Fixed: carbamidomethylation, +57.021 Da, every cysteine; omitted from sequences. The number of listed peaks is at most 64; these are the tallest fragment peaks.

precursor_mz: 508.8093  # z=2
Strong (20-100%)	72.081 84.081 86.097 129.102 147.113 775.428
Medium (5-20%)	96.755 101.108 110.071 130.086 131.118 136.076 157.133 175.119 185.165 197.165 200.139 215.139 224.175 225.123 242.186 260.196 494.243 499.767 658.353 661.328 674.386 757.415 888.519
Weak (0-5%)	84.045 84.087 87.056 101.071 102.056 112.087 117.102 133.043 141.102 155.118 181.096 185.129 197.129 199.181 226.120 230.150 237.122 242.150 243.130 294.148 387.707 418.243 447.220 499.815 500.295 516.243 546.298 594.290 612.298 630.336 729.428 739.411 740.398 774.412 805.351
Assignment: KLTGSGNVIK [0.99]
Chemical formula: C44H81N13O14; Precursor mass error: +1.4 ppm; Backbone bonds with an ion: 6 of 9; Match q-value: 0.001; Stretches of unproven order: G4-N7
Annotated peaks:
- 147.11: y1
- 260.20: y2
- 674.39: y7
- 775.43: y8
- 888.52: y9
- 242.19: b2
- 658.35: b7
- 757.42: b8
- 129.10: y1-H2O
- 130.09: y1-NH3
- 224.18: b2-H2O
- 739.41: b8-H2O
- 740.40: b8-NH3
- 101.11: a1
- 729.43: a8
- 500.30: prec-NH3++
- 72.08: imm(V)
- 84.08: imm(K-NH3)
- 86.10: imm(L/I)
- 87.06: imm(N)

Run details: Sample source (organism): Trichoplax sp. H2. Sample conditions: material: whole animals. Digestion of the proteins employed trypsin. Spectra were recorded on Q Exactive using HCD fragmentation.